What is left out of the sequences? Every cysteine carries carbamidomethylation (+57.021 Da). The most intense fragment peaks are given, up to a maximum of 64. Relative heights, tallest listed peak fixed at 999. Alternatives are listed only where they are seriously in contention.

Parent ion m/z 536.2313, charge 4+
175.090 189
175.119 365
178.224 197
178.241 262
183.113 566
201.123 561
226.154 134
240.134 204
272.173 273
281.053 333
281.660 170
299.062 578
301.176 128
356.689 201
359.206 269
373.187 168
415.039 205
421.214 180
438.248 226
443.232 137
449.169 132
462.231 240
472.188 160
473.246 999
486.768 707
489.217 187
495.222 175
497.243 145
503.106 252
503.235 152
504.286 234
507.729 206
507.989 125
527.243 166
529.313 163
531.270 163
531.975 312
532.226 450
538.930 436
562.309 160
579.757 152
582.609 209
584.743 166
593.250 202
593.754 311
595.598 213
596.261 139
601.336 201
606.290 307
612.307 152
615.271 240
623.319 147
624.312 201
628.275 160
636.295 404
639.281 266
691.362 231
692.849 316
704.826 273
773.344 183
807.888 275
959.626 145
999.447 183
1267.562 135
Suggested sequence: KMNDFHIS[Phospho]DDEEKNSPR (near certain, 99%)
Molecular formula: C85H133N26O35PS; Theoretical neutral mass: 2140.8885 Da; Precursor error: +3.5 ppm; Share of listed intensity explained: 31%; Protein: Microtubule-associated protein 9 (Map9, Q3TRR0); Position in protein: 72-88; Neutral mass: 2140.896 Da
Interpreted peaks:
- 175.119: y1
- 272.173: y2
- 301.176: y5++
- 356.689: y6-H2O++
- 359.206: y3
- 421.214: y7-H2O++
- 472.188: b4-NH3
- 473.246: y4
- 489.217: b4
- 531.975: precursor-NH3++++
- 532.226: precursor-NH3++++ 13C
- 579.757: y10-H3PO4++
- 593.250: b10-H3PO4++
- 601.336: y5
- 636.295: y11-H3PO4++
- 704.826: y12-H3PO4++
- 773.344: b6

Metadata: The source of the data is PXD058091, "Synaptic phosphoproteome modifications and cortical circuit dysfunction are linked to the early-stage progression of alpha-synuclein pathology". Organism: Mus musculus. Experimental condition: strain: C57; material: sensorimotor cortex homogenate; treatment: alpha-synuclein preformed fibrils; time: 3 months post-injection; extract: phosphopeptide enrichment (PolyMAC). Digestion enzyme: trypsin. Precursors were fragmented using HCD; instrument: Orbitrap Fusion Lumos.